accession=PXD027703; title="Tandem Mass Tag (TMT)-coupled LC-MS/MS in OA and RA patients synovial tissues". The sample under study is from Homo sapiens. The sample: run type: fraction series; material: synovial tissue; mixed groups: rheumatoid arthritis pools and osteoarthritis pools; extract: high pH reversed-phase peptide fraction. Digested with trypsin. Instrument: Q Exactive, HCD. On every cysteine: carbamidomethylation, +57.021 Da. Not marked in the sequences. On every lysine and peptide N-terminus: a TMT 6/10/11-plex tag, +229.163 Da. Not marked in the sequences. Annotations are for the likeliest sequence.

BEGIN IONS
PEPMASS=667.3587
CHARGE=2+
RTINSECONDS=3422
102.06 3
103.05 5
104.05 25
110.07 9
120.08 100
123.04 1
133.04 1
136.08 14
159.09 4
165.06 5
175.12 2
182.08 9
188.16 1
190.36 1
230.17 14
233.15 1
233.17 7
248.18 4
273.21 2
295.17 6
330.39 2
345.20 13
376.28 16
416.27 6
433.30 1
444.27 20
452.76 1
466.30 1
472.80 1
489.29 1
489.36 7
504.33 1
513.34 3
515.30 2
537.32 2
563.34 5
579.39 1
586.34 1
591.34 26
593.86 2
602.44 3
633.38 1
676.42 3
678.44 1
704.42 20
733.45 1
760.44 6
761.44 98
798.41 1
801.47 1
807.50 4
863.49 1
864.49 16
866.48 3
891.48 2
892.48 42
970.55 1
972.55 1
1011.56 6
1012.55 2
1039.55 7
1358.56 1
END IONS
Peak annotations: 182.08 [y1]; 295.17 [y2]; 345.20 [b1]; 444.27 [b2]; 591.34 [b3]; 704.42 [b4]; 761.44 [b5]; 892.48 [b6]; 1039.55 [b7]; 416.27 [a2]; 563.34 [a3]; 676.42 [a4]; 733.45 [a5]; 864.49 [a6]; 1011.56 [a7]; 104.05 [M immonium]; 120.08 [F immonium]; 136.08 [Y immonium]; 230.17 [cleaved tag]
Rank 1: DVFLGMFLY
ID confidence: confident
Modified residues: only the fixed ones | Molecular formula: C63[13C]4H97N10[15N]O15S | Precursor error: +2.8 ppm | Backbone bonds with an ion: 8 of 8 | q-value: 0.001 | Taxon: Homo sapiens | Cleavage: one end was not made by the enzyme